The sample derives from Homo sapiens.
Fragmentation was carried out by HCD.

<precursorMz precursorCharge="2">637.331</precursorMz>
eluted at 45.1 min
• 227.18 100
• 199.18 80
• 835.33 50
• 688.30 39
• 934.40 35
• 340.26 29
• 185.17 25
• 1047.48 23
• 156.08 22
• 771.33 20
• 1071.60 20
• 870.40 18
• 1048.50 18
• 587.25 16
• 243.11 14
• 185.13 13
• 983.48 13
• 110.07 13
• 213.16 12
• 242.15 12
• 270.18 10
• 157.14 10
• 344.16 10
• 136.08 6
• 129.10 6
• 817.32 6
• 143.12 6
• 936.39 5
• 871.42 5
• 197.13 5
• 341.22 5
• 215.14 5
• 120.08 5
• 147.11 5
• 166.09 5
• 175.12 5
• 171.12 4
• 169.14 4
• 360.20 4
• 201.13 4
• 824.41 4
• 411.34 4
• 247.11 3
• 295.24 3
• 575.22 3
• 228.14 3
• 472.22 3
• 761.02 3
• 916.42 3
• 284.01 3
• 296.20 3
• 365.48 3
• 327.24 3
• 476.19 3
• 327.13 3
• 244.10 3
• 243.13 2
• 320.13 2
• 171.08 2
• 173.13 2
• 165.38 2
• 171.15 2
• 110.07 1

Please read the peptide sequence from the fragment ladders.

The precursor m/z of 637.331 at charge 2+ translates to a neutral mass of 1272.647 Da.

The y series goes from the C-terminus, and its starting value is water plus a proton (19.018):
y1 156.08: +137.06 = H
y2 243.11: +87.03 = S
y3 344.16: +101.05 = T
y4 472.22: +128.06 = Q
y5 587.25: +115.03 = D
y6 688.30: +101.05 = T
y7 835.33: +147.03 = M(+15.99)
y8 934.40: +99.07 = V
y9 1047.48: +113.08 = L/I
The last y ion falls 226.17 short of MH+, which corresponds to a gap consistent with L/I + L/I

b series, read from the N-terminus, beginning at a proton (1.007):
b2 227.18: +226.17 = a gap consistent with L/I + L/I
b3 340.26: +113.08 = L/I

Result: [226.17 Da]LVM[Oxidation]TDQTSH, incomplete where a mass is shown. Any L could be I.

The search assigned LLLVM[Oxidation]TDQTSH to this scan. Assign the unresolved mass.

- LL: calculated 226.168, observed 226.17
The peptide's calculated mass is 1272.638 Da.

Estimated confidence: 0.99
Annotated peaks: 156.08 [y1 +H]; 243.11 [y2 +S]; 344.16 [y3 +T]; 472.22 [y4 +Q]; 587.25 [y5 +D]; 688.30 [y6 +T]; 835.33 [y7 +M[Oxidation]]; 934.40 [y8 +V]; 1047.48 [y9 +L]; 227.18 [b2 +LL]; 340.26 [b3 +L]; 771.33 [y7-CH4SO]; 817.32 [y7-H2O]; 870.40 [y8-CH4SO]; 199.18 [a2]; 185.17 [internal-LV-CO]; 213.16 [internal-LV]; 244.10 [internal-DQ]; 247.11 [internal-VM[Oxidation]]; 360.20 [internal-LVM[Oxidation]]; 110.07 [imm(H)]